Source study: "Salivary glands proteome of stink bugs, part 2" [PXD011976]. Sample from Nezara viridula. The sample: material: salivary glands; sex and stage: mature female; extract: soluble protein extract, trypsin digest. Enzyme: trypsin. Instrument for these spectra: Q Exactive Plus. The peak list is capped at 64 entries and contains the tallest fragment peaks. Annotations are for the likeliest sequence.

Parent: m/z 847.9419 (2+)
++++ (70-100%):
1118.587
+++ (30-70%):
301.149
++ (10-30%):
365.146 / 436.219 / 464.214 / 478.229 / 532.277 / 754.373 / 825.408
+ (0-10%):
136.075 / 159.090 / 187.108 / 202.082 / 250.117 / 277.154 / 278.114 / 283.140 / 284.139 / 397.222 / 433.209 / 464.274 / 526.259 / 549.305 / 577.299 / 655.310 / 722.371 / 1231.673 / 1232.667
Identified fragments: y6 at 722.371, y9 at 1118.587, y10 at 1231.673, b2 at 187.108, b3 at 301.149, b4 at 464.214, b5 at 577.299, y2-NH3 at 277.154, b3-H2O at 283.140, a4 at 436.219, a5 at 549.305, int. SN at 202.082, int. NY-CO at 250.117, int. NY at 278.114, int. PW at 284.139, int. SNY at 365.146, int. IPW at 397.222, int. SNYI at 478.229, int. PWIEE at 655.310, int. PWIEEV at 754.373, imm Y at 136.075, imm W at 159.090, y10 iso1 at 1232.667
Top hit: VSNYIPWIEEVAFK
Certainty: very likely
Modified residues: none
Theoretical neutral mass: 1693.8716 Da
Precursor error: -1.4 ppm
Backbone bonds with an ion: 5 of 13
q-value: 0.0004